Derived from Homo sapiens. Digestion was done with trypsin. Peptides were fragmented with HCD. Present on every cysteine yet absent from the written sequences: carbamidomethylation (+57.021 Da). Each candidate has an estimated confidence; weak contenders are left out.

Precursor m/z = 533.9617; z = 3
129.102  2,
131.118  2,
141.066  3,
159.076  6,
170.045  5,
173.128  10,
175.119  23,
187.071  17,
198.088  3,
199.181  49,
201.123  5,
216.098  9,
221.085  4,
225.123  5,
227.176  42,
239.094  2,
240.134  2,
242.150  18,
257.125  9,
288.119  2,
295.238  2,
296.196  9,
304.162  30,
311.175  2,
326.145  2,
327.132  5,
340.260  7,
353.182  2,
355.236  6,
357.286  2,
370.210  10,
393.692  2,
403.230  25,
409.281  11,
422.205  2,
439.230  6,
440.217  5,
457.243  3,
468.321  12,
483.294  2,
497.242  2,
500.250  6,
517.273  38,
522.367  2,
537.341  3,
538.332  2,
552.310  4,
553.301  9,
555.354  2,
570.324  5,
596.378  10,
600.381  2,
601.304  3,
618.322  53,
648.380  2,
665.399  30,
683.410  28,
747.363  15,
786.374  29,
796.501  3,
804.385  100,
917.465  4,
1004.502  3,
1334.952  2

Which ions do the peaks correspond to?
804.385 (y7), 618.322 (y5), 199.181 (a2), 227.176 (b2), 517.273 (y4), 665.399 (b6-18), 304.162 (y2), 786.374 (y7-18), 683.410 (b6), 403.230 (y3), 175.119 (y1), 242.150 (internal LQ), 187.071 (internal GE), 747.363 (y6), 468.321 (b4), 596.378 (b5), 370.210 (internal LQQ), 173.128 (internal SI-28), 257.125 (internal QQ), 216.098 (internal QS), 340.260 (b3), 355.236 (internal LLQ), 159.076 (internal GE-28), 500.250 (y4-17), 201.123 (internal SI), 917.465 (y8), 198.088 (internal QS-18), 457.243 (internal LQQS), 1004.502 (y9), 288.119 (internal GET), 393.692 (y7-18(2+)), 483.294 (internal LLQQ)

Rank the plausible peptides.
LLLQQSIGETNVER
Probability: 0.99

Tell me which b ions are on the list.
b2, b3, b4, b5 and b6.

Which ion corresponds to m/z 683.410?
What appears at m/z 683.410 is b6, namely the first 6 residues (LLLQQS), charge 1+.